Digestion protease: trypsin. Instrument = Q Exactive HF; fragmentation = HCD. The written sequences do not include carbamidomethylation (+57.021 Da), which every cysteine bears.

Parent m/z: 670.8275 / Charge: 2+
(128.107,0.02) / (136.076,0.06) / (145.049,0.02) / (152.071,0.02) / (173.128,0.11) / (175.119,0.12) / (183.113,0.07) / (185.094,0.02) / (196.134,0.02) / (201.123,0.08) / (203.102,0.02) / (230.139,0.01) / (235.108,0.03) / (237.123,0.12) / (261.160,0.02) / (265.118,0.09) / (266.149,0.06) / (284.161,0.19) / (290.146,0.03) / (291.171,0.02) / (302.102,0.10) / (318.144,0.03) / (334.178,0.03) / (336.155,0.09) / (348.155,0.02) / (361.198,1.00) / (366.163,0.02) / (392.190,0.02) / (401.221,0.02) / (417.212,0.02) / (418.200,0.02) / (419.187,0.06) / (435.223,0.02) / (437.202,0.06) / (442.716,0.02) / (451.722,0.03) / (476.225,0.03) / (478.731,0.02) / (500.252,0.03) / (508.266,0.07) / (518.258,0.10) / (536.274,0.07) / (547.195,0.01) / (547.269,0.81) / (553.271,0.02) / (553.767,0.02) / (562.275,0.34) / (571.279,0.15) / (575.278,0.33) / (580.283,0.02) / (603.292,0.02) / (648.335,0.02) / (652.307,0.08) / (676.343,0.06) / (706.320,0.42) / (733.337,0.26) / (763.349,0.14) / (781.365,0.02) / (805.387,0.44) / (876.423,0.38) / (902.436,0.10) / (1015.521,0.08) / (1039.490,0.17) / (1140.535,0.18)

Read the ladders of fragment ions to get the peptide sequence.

Given a precursor m/z of 670.8275 and a charge of 2+, the neutral mass equals 1339.640 Da.

y series read C-terminus first; origin at water plus a proton (19.018):
y1 175.119: +156.101 = R
y2 290.146: +115.027 = D
y3 419.187: +129.041 = E
y4 518.258: +99.071 = V
y5 575.278: +57.020 = G
y6 706.320: +131.042 = M
y7 805.387: +99.067 = V
y8 876.423: +71.036 = A
y9 1039.490: +163.067 = Y
y10 1140.535: +101.045 = T
Gap between the last y ion and the whole peptide (MH+): 200.11 = possibly L/I + S, or T + V (order not shown)

b series, read from the N-terminus, beginning at a proton (1.007):
b2 201.123: +200.116 = possibly L/I + S, or T + V (order not shown)
b(n) 536.274: +335.151 = a gap, left open

These singly charged ions give only part of the sequence: [200.116]TYAVMGVEDR.

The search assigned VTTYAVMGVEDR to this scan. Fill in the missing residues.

VT weighs 200.116, for the gap of 200.116.
Peptide mass: 1339.644 Da (calculated).

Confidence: firm, 99%
What each peak is: 136.08 is Y immonium, 173.13 is a2, 175.12 is y1, 183.11 is b2-H2O, 185.09 is internal-TT-H2O, 201.12 is b2, 203.10 is internal-TT, 235.11 is internal-YA, 237.12 is internal-TY-CO, 265.12 is internal-TY, 284.16 is b3-H2O, 290.15 is y2, 318.14 is internal-TYA-H2O, 334.18 is internal-YAV, 336.16 is internal-TYA, 419.19 is y3, 435.22 is internal-TYAV, 437.20 is internal-TTYA, 500.25 is y4-H2O, 518.26 is y4, 536.27 is b5, 575.28 is y5, 706.32 is y6, 805.39 is y7, 876.42 is y8, 1039.49 is y9, 1140.54 is y10